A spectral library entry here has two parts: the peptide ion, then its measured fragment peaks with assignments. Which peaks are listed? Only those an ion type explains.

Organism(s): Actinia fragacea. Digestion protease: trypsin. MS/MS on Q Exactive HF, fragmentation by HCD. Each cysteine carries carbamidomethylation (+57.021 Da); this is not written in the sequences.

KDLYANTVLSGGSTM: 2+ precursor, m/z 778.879
104.053 61 Imm-M
136.075 100 Imm-Y
150.058 62 y1
202.082 32 internal SGG
251.105 92 y2
303.130 22 internal GGST
315.164 18 internal NTV
520.276 22 b4
539.210 27 y6
591.309 24 b5
652.294 33 y7
806.399 24 b7
888.438 17 b8-17
905.471 74 b8
1018.552 64 b9
1219.632 18 b12
1288.638 19 b13-18
Match probability: 0.99